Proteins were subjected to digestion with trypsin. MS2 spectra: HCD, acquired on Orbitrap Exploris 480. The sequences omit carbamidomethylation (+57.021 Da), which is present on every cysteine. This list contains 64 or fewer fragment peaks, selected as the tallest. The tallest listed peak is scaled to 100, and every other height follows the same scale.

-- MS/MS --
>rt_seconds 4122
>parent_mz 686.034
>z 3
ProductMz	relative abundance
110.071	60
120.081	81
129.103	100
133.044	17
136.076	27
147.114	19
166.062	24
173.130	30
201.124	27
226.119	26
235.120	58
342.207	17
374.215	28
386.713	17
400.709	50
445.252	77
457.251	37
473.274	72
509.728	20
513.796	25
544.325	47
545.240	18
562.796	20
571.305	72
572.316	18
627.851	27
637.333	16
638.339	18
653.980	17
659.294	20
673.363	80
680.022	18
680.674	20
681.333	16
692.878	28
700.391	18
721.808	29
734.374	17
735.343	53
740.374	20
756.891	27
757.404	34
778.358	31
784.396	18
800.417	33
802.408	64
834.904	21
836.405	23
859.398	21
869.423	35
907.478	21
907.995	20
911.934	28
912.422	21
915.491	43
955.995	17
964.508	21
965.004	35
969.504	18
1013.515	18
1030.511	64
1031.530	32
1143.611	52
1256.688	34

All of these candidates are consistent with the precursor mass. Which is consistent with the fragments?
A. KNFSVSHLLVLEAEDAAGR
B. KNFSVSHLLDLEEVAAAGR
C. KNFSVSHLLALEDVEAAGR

B, sequence KNFSVSHLLDLEEVAAAGR.

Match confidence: 99%
Assigned peaks:
y4: 374.22
y5: 445.25
y6: 544.33
y7: 673.36
y8: 802.41
y9: 915.49
y10: 1030.51
y11: 1143.61
y12: 1256.69
y17++: 907.48
y18++: 964.51
b7: 800.42
b7++: 400.71
b8++: 457.25
b9++: 513.80
b10++: 571.31
b11++: 627.85
b13++: 756.89
y8-H2O: 784.40
y18-NH3++: 956.00
b2-NH3: 226.12
b10-NH3++: 562.80
precursor-H2O+++: 680.02
immonium H: 110.07
immonium F: 120.08
y18++ isotope: 965.00